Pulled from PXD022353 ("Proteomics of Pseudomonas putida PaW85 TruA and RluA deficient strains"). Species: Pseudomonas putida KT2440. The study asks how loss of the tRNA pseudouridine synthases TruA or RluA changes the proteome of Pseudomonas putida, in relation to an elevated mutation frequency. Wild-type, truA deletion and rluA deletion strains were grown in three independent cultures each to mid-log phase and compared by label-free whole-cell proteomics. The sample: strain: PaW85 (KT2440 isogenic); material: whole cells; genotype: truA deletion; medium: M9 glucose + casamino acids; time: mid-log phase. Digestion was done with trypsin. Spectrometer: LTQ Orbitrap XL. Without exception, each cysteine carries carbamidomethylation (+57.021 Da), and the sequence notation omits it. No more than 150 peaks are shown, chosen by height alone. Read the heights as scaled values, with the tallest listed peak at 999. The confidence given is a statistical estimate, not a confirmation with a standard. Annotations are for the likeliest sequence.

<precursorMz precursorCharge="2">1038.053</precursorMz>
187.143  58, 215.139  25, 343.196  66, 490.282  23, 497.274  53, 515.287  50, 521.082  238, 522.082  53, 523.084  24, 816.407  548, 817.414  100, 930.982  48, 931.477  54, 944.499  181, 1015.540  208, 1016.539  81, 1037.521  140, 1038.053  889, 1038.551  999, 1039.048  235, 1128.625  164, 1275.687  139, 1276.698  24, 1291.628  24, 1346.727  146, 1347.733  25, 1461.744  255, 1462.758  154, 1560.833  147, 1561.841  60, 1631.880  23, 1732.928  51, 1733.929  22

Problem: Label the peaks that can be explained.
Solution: y4 = 490.282, y7 = 816.407, y8 = 944.499, y9 = 1015.540, y10 = 1128.625, y11 = 1275.687, y12 = 1346.727, y13 = 1461.744, y14 = 1560.833, y15 = 1631.880, y16 = 1732.928, y17^2 = 930.982, b2 = 215.139, b3 = 343.196, b5 = 515.287, b5-18 = 497.274, a2 = 187.143, precursor^2 = 1038.053, y7 13C = 817.414, y17^2 13C = 931.477, y9 13C = 1016.539, precursor^2 13C = 1038.551, precursor^2 13C2 = 1039.048, y11 13C = 1276.698, y12 13C = 1347.733, y13 13C = 1462.758, y14 13C = 1561.841, y16 13C = 1733.929

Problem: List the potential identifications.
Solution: TLQTAVDAFLAKPNDETLK, probability 0.99

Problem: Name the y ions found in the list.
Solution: y4, y7, y8, y9, y10, y11, y12, y13, y14, y15, y16 and y17.

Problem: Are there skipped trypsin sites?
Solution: There are none.